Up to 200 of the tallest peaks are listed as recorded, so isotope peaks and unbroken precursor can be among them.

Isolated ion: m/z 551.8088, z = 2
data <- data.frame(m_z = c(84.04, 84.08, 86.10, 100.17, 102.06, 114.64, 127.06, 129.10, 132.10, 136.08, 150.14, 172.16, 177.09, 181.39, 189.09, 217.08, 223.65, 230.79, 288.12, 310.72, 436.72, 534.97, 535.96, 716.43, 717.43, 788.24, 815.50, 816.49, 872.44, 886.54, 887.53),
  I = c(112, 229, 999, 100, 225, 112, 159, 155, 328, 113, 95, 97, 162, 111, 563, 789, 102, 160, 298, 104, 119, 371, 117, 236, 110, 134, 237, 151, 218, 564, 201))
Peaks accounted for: 132.10 -> y1; 716.43 -> y6; 815.50 -> y7; 886.54 -> y8; 217.08 -> b2; 288.12 -> b3; 872.44 -> b8; 436.72 -> b8^2; 189.09 -> a2; 84.04 -> imm E-H2O; 86.10 -> imm L/I; 102.06 -> imm E; 717.43 -> y6 isotope
Matches:
#1 SEAVERLSVL: 99%
Mods: none; Formula: C47H83N13O17; Precursor error: +0.1 ppm; Share of listed intensity explained: 64%; Backbone bonds with an ion: 5 of 9; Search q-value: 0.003; Observed mass: 1101.603 Da; Order not shown by the fragments: S1-E2, E5-S8

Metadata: Taxonomy: Homo sapiens. Recorded for this sample: material: kidney tumour tissue; clinical group: renal cell carcinoma; extract: HLA class I immunopeptides (W6/32 immunoprecipitation); fraction: 4. Protease treatment was omitted before the peptides were measured. Recorded on Q Exactive HF.